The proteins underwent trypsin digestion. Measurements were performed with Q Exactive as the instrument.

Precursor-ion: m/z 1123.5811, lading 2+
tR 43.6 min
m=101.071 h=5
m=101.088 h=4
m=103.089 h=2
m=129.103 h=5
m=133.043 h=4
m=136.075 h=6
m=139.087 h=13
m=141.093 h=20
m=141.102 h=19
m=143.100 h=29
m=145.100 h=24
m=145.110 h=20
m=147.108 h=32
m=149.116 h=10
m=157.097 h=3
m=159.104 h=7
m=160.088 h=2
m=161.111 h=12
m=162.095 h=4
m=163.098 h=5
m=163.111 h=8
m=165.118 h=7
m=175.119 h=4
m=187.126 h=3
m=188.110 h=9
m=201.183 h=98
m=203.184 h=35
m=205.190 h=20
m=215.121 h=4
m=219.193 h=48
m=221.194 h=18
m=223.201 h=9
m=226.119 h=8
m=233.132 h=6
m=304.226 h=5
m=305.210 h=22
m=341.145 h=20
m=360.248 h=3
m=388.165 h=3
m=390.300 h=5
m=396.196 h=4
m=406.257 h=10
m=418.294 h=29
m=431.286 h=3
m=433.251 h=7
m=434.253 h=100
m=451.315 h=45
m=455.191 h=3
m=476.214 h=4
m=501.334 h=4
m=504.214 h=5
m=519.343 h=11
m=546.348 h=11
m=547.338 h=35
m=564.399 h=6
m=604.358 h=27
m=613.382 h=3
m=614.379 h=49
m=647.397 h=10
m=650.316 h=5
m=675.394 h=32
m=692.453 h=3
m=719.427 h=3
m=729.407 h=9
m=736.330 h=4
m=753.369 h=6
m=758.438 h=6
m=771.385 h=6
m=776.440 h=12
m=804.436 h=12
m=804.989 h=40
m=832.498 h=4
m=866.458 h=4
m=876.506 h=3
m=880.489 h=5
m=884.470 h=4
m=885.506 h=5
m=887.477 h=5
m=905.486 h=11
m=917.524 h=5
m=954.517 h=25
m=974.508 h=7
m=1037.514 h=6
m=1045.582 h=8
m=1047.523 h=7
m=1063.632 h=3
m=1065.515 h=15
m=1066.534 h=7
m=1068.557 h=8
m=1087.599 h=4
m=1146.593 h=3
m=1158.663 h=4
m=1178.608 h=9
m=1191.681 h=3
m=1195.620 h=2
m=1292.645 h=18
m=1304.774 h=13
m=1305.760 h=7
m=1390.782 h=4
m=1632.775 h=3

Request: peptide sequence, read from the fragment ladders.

Precursor m/z 1123.5811, charge 2+, neutral mass 2245.148 Da.

From a start of water plus a proton (19.018), the y ions read from the C-terminal end:
y1 451.315: +432.297 = K(+304.21)
y2 614.379: +163.064 = Y
y3 729.407: +115.028 = D
y5 954.517: +225.110 = a gap (could be P + Q, in either order)
y6 1068.557: +114.040 = N
Beyond the last y ion, up to the whole peptide (MH+): 1177.60 = a gap that this step does not resolve

b series, read from the N-terminus, starting from a proton (1.007):
b1 434.253: +433.246 = E with the terminal +304.21
b2 547.338: +113.085 = L/I
b3 604.358: +57.020 = G
b4 675.394: +71.036 = A
b5 776.440: +101.046 = T
b6 905.486: +129.046 = E
b7 1065.515: +160.029 = C(+57.02)
b8 1178.608: +113.093 = L/I
b9 1292.645: +114.037 = N
b 1632.775: +340.130 = a gap that this step does not resolve
How far from the last b ion to MH+ minus water? 595.37 = a gap (could be K(+304.21) + Y, in either order)

Result: (itraq8)-ELGATEC(cam)LN[225.110 Da]DYK(itraq8), incomplete where a mass is shown. Any L could be I.

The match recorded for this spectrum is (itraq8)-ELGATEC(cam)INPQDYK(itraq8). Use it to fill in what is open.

225.110: PQ, 225.111 by calculation
Whole peptide: calculated 2245.151 Da, measured 2245.148.

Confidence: 0.99
Interpreted peaks:
  434.253 b(1)
  614.379 y(2)
  451.315 y(1)
  547.338 b(2)
  675.394 b(4)
  604.358 b(3)
  954.517 y(5)
  305.210 cleaved tag
  341.145 int PQD
  1292.645 b(9)
  1065.515 b(7)
  776.440 b(5)
  905.486 b(6)
  519.343 a(2)
  406.257 a(1)
  647.397 a(4)
  729.407 y(3)
  1178.608 b(8)
  1068.557 y(6)
  1037.514 a(7)
  136.075 immonium Y
  758.438 b(5)-H2O
  101.071 immonium Q
  887.477 b(6)-H2O
  133.043 immonium C(cam)
  1632.775 b(12)
  388.165 int C(cam)IN